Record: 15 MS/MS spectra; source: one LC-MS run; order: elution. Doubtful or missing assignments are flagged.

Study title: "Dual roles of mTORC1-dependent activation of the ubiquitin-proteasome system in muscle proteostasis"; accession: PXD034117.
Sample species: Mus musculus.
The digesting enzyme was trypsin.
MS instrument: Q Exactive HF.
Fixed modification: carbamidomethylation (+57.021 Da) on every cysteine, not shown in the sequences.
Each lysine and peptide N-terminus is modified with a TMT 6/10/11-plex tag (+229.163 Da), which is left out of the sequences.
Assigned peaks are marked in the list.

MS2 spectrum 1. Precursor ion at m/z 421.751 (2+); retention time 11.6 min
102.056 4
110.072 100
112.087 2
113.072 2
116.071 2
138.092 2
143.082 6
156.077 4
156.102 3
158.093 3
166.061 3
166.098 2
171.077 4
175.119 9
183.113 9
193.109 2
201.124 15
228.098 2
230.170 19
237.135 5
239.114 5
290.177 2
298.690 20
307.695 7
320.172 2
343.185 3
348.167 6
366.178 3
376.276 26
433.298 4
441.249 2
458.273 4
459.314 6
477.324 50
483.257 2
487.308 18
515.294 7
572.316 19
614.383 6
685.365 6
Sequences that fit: not identified
Precursor neutral mass: 841.487 Da

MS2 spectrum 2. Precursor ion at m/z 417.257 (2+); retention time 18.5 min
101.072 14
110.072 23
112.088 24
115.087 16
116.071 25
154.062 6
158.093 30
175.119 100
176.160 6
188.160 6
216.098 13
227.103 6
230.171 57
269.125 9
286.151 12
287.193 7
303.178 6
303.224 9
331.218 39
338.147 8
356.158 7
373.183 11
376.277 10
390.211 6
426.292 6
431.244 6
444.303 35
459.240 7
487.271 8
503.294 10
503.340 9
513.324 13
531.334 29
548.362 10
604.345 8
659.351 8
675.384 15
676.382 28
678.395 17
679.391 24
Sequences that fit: unidentified
Precursor neutral mass: 832.499 Da

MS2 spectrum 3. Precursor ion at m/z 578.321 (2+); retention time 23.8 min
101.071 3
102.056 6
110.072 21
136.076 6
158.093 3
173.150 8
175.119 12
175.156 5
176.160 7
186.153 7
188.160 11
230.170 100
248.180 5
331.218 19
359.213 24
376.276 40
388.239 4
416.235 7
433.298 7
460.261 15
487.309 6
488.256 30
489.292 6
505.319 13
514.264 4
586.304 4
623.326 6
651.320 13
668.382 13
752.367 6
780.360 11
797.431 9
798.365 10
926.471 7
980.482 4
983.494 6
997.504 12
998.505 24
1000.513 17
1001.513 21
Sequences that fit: no confident match
Precursor neutral mass: 1154.627 Da

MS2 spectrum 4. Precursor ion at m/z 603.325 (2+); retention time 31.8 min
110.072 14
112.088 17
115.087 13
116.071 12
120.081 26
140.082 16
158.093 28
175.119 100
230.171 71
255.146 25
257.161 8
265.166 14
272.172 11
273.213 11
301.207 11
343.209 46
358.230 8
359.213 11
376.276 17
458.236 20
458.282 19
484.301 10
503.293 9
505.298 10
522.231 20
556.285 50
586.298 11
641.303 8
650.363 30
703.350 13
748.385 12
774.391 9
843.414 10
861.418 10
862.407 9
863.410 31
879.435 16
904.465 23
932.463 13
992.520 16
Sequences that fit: no confident match
Precursor neutral mass: 1204.635 Da

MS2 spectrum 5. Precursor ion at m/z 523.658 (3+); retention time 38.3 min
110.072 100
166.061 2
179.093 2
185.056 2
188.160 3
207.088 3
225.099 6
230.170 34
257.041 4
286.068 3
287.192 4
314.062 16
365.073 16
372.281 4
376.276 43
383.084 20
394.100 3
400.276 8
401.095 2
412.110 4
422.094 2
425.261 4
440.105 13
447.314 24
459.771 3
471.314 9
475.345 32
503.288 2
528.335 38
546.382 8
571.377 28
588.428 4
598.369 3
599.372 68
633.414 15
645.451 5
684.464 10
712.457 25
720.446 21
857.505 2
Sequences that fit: unknown
Precursor neutral mass: 1567.952 Da

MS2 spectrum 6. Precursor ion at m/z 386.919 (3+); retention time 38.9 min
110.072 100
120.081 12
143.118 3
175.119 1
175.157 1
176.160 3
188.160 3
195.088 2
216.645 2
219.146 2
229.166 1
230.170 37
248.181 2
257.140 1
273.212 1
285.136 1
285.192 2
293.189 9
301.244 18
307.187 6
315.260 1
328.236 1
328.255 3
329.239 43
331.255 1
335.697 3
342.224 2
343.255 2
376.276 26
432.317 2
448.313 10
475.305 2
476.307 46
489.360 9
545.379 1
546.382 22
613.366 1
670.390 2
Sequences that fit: unassigned
Precursor neutral mass: 1157.735 Da

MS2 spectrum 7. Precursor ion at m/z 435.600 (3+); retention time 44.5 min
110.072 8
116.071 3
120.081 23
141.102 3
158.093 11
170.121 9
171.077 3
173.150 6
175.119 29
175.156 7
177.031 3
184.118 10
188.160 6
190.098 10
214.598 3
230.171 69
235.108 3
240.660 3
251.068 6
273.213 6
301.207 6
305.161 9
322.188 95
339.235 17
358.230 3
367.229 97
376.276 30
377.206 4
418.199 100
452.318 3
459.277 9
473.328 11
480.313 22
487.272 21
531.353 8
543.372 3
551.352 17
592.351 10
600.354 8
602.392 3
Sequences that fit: none found
Precursor neutral mass: 1303.778 Da

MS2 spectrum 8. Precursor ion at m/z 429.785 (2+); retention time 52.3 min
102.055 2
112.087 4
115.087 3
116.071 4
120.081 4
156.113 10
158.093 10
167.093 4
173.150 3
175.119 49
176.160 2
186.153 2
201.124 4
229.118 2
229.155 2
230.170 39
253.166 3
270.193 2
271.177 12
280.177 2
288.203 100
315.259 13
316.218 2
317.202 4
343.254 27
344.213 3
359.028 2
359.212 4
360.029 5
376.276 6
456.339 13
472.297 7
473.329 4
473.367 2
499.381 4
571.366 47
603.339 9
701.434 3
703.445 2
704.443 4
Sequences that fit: none found
Precursor neutral mass: 857.555 Da

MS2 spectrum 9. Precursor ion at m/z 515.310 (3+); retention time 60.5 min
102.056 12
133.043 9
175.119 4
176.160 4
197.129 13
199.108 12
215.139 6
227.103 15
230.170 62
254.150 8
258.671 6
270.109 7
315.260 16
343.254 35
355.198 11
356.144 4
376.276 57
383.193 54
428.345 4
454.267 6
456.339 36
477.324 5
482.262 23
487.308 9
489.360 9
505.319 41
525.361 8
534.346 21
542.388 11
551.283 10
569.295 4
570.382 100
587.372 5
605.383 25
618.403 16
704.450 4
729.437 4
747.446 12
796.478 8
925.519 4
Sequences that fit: no reliable match
Precursor neutral mass: 1542.908 Da

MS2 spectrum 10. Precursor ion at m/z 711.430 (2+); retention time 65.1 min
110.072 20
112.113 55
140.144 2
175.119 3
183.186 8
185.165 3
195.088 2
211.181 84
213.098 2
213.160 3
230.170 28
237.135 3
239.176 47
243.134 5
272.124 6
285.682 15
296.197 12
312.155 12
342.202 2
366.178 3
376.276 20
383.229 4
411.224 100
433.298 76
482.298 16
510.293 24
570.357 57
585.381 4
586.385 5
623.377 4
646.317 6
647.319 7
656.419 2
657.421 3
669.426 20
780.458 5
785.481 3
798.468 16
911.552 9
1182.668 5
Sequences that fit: unassigned
Precursor neutral mass: 1420.845 Da

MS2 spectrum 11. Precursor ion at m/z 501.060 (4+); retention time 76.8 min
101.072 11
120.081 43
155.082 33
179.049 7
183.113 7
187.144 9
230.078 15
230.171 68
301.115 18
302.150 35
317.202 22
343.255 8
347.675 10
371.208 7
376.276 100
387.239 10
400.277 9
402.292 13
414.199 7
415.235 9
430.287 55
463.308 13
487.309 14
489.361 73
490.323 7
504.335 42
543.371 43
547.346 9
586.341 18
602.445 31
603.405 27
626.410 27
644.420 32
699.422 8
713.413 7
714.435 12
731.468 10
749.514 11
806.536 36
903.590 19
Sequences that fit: unknown
Precursor neutral mass: 2000.211 Da

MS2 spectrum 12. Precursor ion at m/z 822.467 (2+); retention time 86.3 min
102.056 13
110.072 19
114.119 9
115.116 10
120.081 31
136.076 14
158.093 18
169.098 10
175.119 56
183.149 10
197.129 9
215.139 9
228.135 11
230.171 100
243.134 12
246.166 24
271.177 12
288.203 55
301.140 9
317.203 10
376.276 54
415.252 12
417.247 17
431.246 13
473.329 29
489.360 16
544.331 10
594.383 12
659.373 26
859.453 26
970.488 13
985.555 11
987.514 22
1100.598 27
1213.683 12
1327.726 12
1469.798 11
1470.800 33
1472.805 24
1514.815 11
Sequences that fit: none found
Precursor neutral mass: 1642.919 Da

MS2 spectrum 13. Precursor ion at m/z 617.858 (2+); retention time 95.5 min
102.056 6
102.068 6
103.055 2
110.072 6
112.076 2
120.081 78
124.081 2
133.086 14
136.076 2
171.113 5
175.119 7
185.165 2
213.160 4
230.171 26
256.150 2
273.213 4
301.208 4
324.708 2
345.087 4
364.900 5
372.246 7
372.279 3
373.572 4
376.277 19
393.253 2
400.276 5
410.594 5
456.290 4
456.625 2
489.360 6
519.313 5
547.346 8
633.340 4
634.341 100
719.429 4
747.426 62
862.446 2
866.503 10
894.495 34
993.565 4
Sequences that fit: no confident match
Precursor neutral mass: 1233.701 Da

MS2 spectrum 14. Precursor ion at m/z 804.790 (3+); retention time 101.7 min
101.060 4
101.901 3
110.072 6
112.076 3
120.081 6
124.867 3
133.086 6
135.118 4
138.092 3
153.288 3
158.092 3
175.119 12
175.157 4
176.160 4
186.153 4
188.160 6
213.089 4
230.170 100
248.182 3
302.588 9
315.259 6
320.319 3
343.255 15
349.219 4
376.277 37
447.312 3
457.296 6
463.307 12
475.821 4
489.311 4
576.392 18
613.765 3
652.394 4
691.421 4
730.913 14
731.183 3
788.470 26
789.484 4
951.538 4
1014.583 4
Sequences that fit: no peptide assigned
Precursor neutral mass: 2411.348 Da

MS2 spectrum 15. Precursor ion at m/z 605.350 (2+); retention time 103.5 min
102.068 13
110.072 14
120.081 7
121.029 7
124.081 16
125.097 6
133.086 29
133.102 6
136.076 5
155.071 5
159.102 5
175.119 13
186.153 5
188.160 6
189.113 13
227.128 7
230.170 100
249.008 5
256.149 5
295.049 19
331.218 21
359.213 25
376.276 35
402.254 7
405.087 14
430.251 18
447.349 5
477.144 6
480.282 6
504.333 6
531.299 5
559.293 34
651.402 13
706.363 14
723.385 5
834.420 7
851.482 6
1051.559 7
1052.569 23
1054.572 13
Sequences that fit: none found
Precursor neutral mass: 1208.685 Da